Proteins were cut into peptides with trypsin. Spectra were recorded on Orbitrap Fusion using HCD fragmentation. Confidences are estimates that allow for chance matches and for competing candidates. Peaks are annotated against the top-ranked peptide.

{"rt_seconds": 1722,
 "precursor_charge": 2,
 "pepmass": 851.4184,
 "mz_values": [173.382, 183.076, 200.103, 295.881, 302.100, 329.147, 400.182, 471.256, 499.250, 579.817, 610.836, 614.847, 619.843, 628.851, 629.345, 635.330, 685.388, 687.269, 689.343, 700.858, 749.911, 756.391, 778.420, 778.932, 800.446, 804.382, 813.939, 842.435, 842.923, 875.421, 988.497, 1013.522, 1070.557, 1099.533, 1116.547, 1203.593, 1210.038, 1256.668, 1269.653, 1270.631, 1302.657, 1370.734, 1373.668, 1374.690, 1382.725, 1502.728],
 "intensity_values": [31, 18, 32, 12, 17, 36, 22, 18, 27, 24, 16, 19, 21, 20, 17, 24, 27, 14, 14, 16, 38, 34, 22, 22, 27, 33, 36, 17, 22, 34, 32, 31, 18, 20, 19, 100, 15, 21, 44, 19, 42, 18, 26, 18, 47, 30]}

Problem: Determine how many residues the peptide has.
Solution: A total of 16 residues.

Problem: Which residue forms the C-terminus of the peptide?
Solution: D (aspartate).

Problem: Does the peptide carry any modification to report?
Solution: No reportable modification.

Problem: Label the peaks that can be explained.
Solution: {"y(6)": 689.34, "y(7)": 804.38, "y(8)": 875.42, "y(9)": 988.50, "y(10)": 1116.55, "y(11)": 1203.59, "y(12)": 1302.66, "y(13)": 1373.67, "y(14)": 1502.73, "b(2)": 200.10, "b(3)": 329.15, "b(4)": 400.18, "b(5)": 499.25, "b(12)": 1269.65, "b(12)²⁺": 635.33, "b(13)": 1382.73, "b(14)²⁺": 756.39, "y(3)-H2O": 302.10, "y(10)-NH3": 1099.53, "b(2)-NH3": 183.08, "a(5)": 471.26}

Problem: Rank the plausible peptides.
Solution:
1) AQEAVSQLADKQLEGD | 99%

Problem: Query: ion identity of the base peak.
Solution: The peak at m/z 1203.593 is assigned to y(11), which represents the last 11 residues (SQLADKQLEGD), charge 1+.

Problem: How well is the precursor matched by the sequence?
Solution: Calculated m/z: 851.4181; error: +0.3 ppm.

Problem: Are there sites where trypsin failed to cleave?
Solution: 1 left uncut: after K11.